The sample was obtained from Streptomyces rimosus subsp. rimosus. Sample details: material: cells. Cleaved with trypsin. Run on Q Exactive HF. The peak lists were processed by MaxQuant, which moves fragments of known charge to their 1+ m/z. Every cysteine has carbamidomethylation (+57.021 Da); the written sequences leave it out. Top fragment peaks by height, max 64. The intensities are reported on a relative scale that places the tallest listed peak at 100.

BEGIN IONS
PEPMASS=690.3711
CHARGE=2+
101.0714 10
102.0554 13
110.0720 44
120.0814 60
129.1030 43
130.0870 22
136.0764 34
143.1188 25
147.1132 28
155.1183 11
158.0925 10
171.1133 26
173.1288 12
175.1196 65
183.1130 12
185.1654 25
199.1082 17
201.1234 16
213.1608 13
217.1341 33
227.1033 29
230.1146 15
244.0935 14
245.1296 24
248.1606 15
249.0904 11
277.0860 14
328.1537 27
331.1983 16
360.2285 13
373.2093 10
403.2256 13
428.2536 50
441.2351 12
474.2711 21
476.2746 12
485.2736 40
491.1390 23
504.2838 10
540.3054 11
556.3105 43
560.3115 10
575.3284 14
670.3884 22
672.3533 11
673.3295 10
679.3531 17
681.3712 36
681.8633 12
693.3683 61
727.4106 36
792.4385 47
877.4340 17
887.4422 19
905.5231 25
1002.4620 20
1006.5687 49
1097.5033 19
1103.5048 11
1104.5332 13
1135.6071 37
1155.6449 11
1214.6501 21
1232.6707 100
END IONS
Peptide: FPETLVHAGPPSK
Confidence: 99%
Elemental formula: C64H98N16O18
Measured neutral mass: 1378.728 Da
Stretches of unproven order: P11-S12
Labelled peaks: y1 +K at 147.11; y3 +PS at 331.20; y4 +P at 428.25; y5 +G at 485.27; y6 +A at 556.31; y7 +H at 693.37; y8 +V at 792.44; y9 +L at 905.52; y10 +T at 1006.57; y11 +E at 1135.61; y12 +P at 1232.67; b2 +FP at 245.13; y1-H2O at 129.10; y1-NH3 at 130.09; y12-H2O at 1214.65; a2 at 217.13; parent-H2O++ at 681.37; parent-NH3++ at 681.86; internal LV-CO at 185.17; internal PE-CO at 199.11; internal LV at 213.16; internal PE at 227.10; internal PET at 328.15; internal PETL at 441.24; internal PETLV at 540.31; immonium E at 102.06; immonium H at 110.07; immonium F at 120.08